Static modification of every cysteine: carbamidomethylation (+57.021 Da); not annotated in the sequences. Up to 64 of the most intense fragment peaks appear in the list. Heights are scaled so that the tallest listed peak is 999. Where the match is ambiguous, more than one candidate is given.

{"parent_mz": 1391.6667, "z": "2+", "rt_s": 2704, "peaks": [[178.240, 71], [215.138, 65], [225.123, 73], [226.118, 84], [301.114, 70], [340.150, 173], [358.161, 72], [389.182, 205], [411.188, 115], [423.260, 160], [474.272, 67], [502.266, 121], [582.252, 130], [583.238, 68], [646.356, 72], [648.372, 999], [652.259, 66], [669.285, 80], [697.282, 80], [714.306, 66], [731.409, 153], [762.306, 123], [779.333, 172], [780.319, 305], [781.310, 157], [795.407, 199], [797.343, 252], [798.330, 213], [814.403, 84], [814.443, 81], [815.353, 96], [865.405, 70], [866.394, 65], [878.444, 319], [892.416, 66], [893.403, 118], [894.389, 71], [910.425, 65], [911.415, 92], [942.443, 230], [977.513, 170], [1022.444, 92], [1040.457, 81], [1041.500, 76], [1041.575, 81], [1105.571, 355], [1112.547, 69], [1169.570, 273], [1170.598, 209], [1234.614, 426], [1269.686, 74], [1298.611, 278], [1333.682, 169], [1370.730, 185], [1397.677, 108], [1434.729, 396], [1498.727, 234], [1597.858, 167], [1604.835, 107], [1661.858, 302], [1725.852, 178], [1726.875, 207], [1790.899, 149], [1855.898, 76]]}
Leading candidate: ELDANGNTLEGGITVEGAVM[Oxidation]M[Oxidation]PQYIK
Reliability: very high
Alternative assignments: none found
Mods: oxidation on M20 and oxidation on M21
Chemical formula: C118H192N30O43S2
Monoisotopic mass: 2781.3201 Da
Precursor mass error: -0.4 ppm
Intensity explained: 72%
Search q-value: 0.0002
Assignments:
- a2, 215.138
- b2-H2O, 225.123
- int PQ, 226.118
- int DAN, 301.114
- b3-H2O, 340.150
- b3, 358.161
- int PQY, 389.182
- b4-H2O, 411.188
- y3, 423.260
- int PQYI, 502.266
- b6-H2O, 582.252
- b6-NH3, 583.238
- y5, 648.372
- b7-NH3, 697.282
- b7, 714.306
- y6-CH4SO, 731.409
- y6, 795.407
- b8-H2O, 797.343
- b8-NH3, 798.330
- b8, 815.353
- y7-CH4SO, 878.444
- b9-H2O, 910.425
- b9-NH3, 911.415
- y7, 942.443
- y8-CH4SO, 977.513
- b10-NH3, 1040.457
- y10-CH4SO, 1105.571
- y9, 1112.547
- y10, 1169.570
- y11-CH4SO, 1234.614
- y11, 1298.611
- y12-CH4SO, 1333.682
- y12, 1397.677
- y13-CH4SO, 1434.729
- y13, 1498.727
- y15-CH4SO, 1604.835
- y16-CH4SO, 1661.858
- y16, 1725.852
- y17-CH4SO, 1790.899

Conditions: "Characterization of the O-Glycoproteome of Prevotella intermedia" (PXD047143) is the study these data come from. Sample from Prevotella intermedia ATCC 25611 = DSM 20706. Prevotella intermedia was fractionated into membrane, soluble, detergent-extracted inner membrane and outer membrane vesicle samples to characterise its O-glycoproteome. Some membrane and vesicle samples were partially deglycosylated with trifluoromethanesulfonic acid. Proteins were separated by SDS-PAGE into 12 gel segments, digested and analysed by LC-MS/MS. Recorded for this sample: strain: ATCC 25611. Proteins were digested with trypsin. The measurements used Orbitrap Fusion Lumos as the mass spectrometer and HCD for fragmentation.